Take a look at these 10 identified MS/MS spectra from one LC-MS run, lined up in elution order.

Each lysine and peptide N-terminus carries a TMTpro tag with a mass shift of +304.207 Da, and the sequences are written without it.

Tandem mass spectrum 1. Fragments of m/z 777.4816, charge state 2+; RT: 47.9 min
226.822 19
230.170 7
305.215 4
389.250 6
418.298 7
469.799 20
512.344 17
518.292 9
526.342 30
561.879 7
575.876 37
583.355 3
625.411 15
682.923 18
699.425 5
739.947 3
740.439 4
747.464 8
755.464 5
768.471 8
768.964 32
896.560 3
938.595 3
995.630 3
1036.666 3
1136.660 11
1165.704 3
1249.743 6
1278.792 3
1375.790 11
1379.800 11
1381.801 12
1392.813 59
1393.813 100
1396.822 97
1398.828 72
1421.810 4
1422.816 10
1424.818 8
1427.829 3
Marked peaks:
389.25 → y3 +ITR
518.29 → y4 +E
1136.66 → y7 +GKE
418.30 → b1 +L
1036.67 → b4 +GKE
1165.70 → b5 +E
583.36 → b5++
1278.79 → b6 +I
768.47 → prec-H2O++
768.96 → prec-NH3++
305.22 → tag ion
Peptide call: LGKEEITR
Match probability: 0.90
Calculated monoisotopic mass: 1552.9434 Da
Backbone bonds with an ion: 4 of 7
Organism: Bdellovibrio bacteriovorus
Residues the ladder does not order: G2-E4, T7-R8

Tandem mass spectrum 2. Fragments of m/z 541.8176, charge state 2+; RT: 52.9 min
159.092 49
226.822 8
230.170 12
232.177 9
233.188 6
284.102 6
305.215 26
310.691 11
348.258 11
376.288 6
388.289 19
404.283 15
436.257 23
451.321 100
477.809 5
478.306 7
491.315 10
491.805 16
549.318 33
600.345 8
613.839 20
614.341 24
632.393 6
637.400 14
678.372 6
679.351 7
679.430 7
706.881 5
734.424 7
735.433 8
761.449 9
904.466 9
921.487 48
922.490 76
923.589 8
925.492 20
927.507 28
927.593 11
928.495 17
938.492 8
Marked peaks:
679.35 → y6
404.28 → b1 +V
491.32 → b2 +S
761.45 → b5 +VGN
376.29 → a1
305.22 → tag ion
Peptide call: VSVGNFR
Match probability: 0.90
Calculated monoisotopic mass: 1081.6205 Da
Backbone bonds with an ion: 3 of 6
Organism: Bdellovibrio bacteriovorus
Residues the ladder does not order: V3-N5, F6-R7

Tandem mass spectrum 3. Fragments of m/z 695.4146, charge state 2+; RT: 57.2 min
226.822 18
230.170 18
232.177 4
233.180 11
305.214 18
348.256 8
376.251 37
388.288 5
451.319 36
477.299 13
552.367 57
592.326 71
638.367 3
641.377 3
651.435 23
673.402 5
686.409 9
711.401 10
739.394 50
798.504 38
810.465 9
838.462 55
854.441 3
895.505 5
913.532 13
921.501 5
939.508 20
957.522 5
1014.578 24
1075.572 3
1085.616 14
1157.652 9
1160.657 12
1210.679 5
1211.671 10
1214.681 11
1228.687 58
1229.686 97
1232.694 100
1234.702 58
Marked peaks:
451.32 → y1 +K
552.37 → y2 +T
651.44 → y3 +V
798.50 → y4 +F
913.53 → y5 +D
1014.58 → y6 +T
376.25 → b1 +A
477.30 → b2 +T
592.33 → b3 +D
739.39 → b4 +F
838.46 → b5 +V
939.51 → b6 +T
921.50 → b6-H2O
348.26 → a1
711.40 → a4
810.47 → a5
686.41 → prec-H2O++
305.21 → tag ion
Peptide call: ATDFVTK
Match probability: 0.99
Calculated monoisotopic mass: 1388.8161 Da
Backbone bonds with an ion: 6 of 6
Organism: Bdellovibrio bacteriovorus
Residues the ladder does not order: none

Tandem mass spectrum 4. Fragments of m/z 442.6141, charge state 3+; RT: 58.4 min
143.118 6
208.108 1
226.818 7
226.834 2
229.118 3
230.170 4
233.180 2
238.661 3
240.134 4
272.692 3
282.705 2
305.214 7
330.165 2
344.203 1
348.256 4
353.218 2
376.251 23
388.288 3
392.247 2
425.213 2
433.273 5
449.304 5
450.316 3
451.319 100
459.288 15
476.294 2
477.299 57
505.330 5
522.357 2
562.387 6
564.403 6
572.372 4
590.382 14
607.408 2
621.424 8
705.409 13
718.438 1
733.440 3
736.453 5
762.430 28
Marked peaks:
451.32 → y1 +K
564.40 → y2 +L
282.71 → y2++
621.42 → y3 +G
736.45 → y4 +D
376.25 → b1 +A
477.30 → b2 +T
590.38 → b3 +I
705.41 → b4 +D
762.43 → b5 +G
718.44 → y4-H2O
459.29 → b2-H2O
572.37 → b3-H2O
348.26 → a1
449.30 → a2
562.39 → a3
229.12 → ID internal
330.17 → TID internal
305.21 → tag ion
Peptide call: ATIDGLK
Match probability: 0.99
Calculated monoisotopic mass: 1324.8211 Da
Backbone bonds with an ion: 6 of 6
Organism: Bdellovibrio bacteriovorus
Residues the ladder does not order: none

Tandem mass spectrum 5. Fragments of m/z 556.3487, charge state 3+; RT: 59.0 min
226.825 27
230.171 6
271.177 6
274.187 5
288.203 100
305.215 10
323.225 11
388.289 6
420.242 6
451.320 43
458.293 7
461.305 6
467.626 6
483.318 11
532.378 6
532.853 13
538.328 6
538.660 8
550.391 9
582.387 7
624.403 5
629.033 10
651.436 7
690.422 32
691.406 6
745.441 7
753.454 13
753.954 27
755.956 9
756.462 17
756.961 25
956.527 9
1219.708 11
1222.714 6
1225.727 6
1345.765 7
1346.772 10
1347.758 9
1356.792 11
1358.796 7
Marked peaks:
288.20 → y2 +LR
624.40 → y8++
420.24 → b1 +D
483.32 → b3++ +KI
532.85 → b4++ +V
582.39 → b5++ +V
690.42 → b7++ +TD
271.18 → y2-NH3
305.22 → tag ion
Peptide call: DKIVVTDLR
Match probability: 0.98
Calculated monoisotopic mass: 1666.0275 Da
Backbone bonds with an ion: 5 of 8
Organism: Bdellovibrio bacteriovorus
Residues the ladder does not order: K2-I3, T6-D7, L8-R9

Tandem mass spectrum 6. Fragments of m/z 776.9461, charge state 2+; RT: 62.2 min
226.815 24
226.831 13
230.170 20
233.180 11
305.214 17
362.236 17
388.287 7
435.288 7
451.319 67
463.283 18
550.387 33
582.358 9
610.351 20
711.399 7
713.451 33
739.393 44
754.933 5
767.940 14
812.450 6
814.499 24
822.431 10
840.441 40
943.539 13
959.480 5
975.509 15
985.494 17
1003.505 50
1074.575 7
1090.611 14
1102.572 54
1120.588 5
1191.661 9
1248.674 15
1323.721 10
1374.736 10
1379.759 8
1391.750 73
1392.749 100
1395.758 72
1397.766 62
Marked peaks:
451.32 → y1 +K
550.39 → y2 +V
713.45 → y3 +Y
814.50 → y4 +T
943.54 → y5 +E
1090.61 → y6 +F
1191.66 → y7 +T
362.24 → b1 +G
463.28 → b2 +T
610.35 → b3 +F
739.39 → b4 +E
840.44 → b5 +T
1003.51 → b6 +Y
1102.57 → b7 +V
822.43 → b5-H2O
985.49 → b6-H2O
435.29 → a2
582.36 → a3
711.40 → a4
812.45 → a5
975.51 → a6
1074.58 → a7
767.94 → prec-H2O++
305.21 → tag ion
Peptide call: GTFETYVK
Match probability: 0.99
Calculated monoisotopic mass: 1551.8794 Da
Backbone bonds with an ion: 7 of 7
Organism: Bdellovibrio bacteriovorus
Residues the ladder does not order: none

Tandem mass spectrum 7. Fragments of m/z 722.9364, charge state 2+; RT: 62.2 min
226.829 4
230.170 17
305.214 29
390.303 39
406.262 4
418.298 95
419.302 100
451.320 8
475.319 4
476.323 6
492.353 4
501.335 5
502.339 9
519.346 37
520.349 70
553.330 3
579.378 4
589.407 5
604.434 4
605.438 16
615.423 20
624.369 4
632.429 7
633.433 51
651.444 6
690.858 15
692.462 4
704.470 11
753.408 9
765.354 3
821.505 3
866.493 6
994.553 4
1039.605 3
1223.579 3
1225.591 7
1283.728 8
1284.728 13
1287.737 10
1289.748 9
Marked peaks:
451.32 → y1 +K
579.38 → y2 +Q
692.46 → y3 +L
821.51 → y4 +E
1039.61 → y6 +FA
406.26 → b1 +T
553.33 → b2 +F
624.37 → b3 +A
753.41 → b4 +E
866.49 → b5 +L
994.55 → b6 +Q
305.21 → tag ion
Peptide call: TFAELQK
Match probability: 0.90
Calculated monoisotopic mass: 1443.8583 Da
Backbone bonds with an ion: 6 of 6
Organism: Bdellovibrio bacteriovorus
Residues the ladder does not order: none

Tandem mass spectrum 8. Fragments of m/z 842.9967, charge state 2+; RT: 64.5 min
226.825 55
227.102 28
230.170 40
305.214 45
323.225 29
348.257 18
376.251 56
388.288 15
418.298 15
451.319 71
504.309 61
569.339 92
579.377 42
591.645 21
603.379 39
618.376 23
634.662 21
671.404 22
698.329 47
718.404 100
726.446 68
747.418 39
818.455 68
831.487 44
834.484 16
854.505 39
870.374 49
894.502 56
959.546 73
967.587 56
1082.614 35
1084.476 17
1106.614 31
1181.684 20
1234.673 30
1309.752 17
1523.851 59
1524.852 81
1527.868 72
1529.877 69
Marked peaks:
451.32 → y1 +K
579.38 → y2 +Q
726.45 → y3 +F
854.51 → y4 +Q
967.59 → y5 +L
1082.61 → y6 +D
1181.68 → y7 +V
1309.75 → y8 +Q
376.25 → b1 +A
504.31 → b2 +Q
603.38 → b3 +V
718.40 → b4 +D
831.49 → b5 +L
959.55 → b6 +Q
1106.61 → b7 +F
1234.67 → b8 +Q
348.26 → a1
834.48 → prec-NH3++
305.21 → tag ion
Peptide call: AQVDLQFQK
Match probability: 0.99
Calculated monoisotopic mass: 1683.9805 Da
Backbone bonds with an ion: 8 of 8
Organism: Bdellovibrio bacteriovorus
Residues the ladder does not order: none

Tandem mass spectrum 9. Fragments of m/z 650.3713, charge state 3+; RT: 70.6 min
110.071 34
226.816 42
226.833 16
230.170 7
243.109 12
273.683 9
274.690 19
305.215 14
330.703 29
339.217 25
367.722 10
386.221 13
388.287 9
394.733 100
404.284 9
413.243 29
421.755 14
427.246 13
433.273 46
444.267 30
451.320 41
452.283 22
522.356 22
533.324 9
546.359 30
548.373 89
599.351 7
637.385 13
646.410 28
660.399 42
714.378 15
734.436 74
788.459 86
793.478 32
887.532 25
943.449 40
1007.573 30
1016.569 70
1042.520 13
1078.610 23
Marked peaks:
451.32 → y1 +K
522.36 → y2 +A
637.39 → y3 +D
734.44 → y4 +P
367.72 → y4++
404.28 → b1 +V
533.32 → b2 +E
646.41 → b3 +L
793.48 → b4 +F
1007.57 → b6 +VD
1078.61 → b7 +A
714.38 → b10++ +HPD
427.25 → y5-H2O++
110.07 → imm. H
305.22 → tag ion
Peptide call: VELFVDAHPDAK
Match probability: 0.99
Calculated monoisotopic mass: 1948.0915 Da
Backbone bonds with an ion: 10 of 11
Organism: Bdellovibrio bacteriovorus
Residues the ladder does not order: V5-D6

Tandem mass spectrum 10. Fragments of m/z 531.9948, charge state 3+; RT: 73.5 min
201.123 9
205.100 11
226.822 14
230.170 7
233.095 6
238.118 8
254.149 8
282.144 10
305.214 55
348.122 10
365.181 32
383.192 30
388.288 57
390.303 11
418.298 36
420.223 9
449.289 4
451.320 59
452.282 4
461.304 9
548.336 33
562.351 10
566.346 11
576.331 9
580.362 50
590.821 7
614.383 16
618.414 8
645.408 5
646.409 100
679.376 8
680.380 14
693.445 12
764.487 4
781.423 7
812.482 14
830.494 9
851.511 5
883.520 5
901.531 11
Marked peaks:
451.32 → y1 +K
580.36 → y2 +E
693.45 → y3 +I
764.49 → y4 +A
851.51 → y5 +S
418.30 → b1 +I
646.41 → b3 +DI
830.49 → b5 +PS
901.53 → b6 +A
562.35 → y2-H2O
812.48 → b5-H2O
883.52 → b6-H2O
390.30 → a1
618.41 → a3
305.21 → tag ion
Peptide call: IDIPSAIEK
Match probability: 0.99
Calculated monoisotopic mass: 1592.9635 Da
Backbone bonds with an ion: 7 of 8
Organism: Bdellovibrio bacteriovorus
Residues the ladder does not order: D2-I3

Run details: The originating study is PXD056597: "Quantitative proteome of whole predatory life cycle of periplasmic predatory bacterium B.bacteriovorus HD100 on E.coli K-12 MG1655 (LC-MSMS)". The sample material stems from Bdellovibrio bacteriovorus HD100. Conditions of this sample: strain: HD100 and K-12 MG1655; material: cell pellet; genotype: wild type; medium: Ca/HEPES buffer. The proteins were cleaved with trypsin. The experiment used Orbitrap Fusion Lumos as its mass spectrometer.